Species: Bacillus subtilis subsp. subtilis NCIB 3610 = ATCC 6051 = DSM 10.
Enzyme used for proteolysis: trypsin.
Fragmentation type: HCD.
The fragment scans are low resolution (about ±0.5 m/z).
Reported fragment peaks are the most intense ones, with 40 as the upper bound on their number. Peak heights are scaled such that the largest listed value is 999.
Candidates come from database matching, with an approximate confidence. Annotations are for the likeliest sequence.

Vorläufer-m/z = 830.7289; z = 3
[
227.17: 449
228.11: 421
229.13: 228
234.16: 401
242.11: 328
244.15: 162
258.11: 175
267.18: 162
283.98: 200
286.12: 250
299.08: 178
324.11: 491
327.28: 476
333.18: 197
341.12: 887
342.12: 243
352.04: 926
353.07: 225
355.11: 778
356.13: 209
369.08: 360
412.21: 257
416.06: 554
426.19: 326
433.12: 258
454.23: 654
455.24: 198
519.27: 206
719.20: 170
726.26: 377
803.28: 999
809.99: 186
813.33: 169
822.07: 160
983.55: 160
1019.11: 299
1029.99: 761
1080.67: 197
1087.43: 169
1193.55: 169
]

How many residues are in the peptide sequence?
Number of residues: 24.

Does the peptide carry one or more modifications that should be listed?
Yes. Modification(s): oxidation on M5.

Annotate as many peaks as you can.
- y2, 234.16
- y3, 333.18
- y4, 519.27
- y9, 1080.67
- y10, 1193.55
- y14²⁺, 803.28
- y19²⁺, 1029.99
- b4, 286.12
- b5, 433.12
- b11, 983.55
- a4, 258.11
- y12²⁺ or y6, 719.20

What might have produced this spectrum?
GGNGM[Oxidation]PSGLVPADKLDDMAEWVSK
How sure: 99%

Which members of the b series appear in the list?
b4, b5 and b11.